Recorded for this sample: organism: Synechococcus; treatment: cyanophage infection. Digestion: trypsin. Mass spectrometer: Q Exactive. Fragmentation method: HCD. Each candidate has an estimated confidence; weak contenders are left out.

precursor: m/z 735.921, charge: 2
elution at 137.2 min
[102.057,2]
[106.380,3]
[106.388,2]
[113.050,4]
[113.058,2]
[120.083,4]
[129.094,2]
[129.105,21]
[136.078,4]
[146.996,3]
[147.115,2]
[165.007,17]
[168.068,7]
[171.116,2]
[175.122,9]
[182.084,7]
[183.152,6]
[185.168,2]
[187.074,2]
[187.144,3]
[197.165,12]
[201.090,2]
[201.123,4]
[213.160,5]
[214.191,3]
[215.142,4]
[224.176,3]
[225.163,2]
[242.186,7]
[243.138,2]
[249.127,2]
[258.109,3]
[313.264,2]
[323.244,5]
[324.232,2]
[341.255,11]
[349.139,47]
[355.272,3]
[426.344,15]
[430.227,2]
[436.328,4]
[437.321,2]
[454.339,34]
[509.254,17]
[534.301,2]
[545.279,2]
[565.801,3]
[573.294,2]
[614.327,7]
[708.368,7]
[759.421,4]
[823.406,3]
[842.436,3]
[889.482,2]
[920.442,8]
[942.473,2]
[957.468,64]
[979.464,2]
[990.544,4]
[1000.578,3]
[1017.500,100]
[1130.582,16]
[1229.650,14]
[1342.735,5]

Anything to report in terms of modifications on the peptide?
No, there is none to report.

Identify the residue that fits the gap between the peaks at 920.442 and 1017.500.
gap=97.058; residue=proline (P); residue mass=97.053

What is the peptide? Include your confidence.
KLVIPPDLAYGER
Assignment confidence: secure, 99%

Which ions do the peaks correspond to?
  1017.500 y9
  454.339 b4
  509.254 y9^2
  1130.582 y10
  426.344 a4
  1229.650 y11
  341.255 b3
  920.442 y8
  242.186 b2
  708.368 y6
  213.160 internal LV
  323.244 b3-H2O
  1342.735 y12
  436.328 b4-H2O
  136.078 Y immonium
  224.176 b2-H2O
  214.191 a2
  565.801 y10^2
  324.232 b3-NH3

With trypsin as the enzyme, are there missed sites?
Yes, 1: after K1.

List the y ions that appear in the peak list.
y6, y8, y9, y10, y11 and y12.

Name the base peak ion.
That's y9 at m/z 1017.500, in other words the last 9 residues (PPDLAYGER), charge 1+.

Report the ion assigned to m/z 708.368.
m/z 708.368 is due to y6, that is, the last 6 residues (LAYGER), charge 1+.